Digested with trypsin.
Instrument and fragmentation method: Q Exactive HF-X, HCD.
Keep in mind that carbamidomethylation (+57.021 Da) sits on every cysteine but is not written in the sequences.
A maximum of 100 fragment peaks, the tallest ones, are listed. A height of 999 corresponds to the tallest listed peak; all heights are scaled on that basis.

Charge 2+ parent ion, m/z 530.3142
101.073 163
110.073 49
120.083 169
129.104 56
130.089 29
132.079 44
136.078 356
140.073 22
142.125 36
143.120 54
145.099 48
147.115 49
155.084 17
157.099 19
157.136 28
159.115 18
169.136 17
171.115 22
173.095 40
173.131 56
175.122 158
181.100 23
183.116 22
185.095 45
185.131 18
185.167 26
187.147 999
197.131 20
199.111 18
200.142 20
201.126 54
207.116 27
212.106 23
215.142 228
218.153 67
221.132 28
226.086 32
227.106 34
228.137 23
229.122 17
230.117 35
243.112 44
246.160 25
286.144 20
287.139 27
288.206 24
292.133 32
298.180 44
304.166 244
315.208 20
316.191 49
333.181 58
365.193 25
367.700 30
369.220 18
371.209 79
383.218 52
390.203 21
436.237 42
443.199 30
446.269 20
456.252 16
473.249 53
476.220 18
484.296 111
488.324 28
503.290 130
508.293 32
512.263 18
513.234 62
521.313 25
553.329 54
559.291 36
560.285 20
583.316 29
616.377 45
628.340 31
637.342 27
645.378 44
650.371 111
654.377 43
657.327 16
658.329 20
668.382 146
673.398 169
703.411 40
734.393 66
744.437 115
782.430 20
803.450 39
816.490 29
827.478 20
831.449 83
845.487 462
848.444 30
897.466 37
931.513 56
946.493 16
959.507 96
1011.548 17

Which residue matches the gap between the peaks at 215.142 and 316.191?
They sit 101.049 apart, and that matches threonine (T) (residue mass 101.048).

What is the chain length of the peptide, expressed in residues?
A total of 11 residues.

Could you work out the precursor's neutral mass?
Result 1058.614 Da; calc: (m/z − 1.00728) × 2.

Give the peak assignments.
147.115 (y1 +K), 218.153 (y2 +A), 333.181 (y3 +D), 446.269 (y4 +L), 503.290 (y5 +G), 616.377 (y6 +I), 673.398 (y7 +G), 744.437 (y8 +A), 845.487 (y9 +T), 215.142 (b2 +TI), 316.191 (b3 +T), 129.104 (y1-H2O), 130.089 (y1-NH3), 200.142 (y2-H2O), 201.126 (y2-NH3), 827.478 (y9-H2O), 197.131 (b2-H2O), 298.180 (b3-H2O), 369.220 (b4-H2O), 187.147 (a2), 521.313 (parent-H2O 2+), 212.106 (internal TAG-H2O), 228.137 (internal GIG), 230.117 (internal TAG), 286.144 (internal GLD)

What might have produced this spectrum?
- TITAGIGLDAK, 0.99
Probable second peptide in the scan: HGGIAFGTDPEVAYR (3+), giving 175.122 (y1), 436.237 (b5), 508.293 (y4), 637.342 (y5), 734.393 (y6)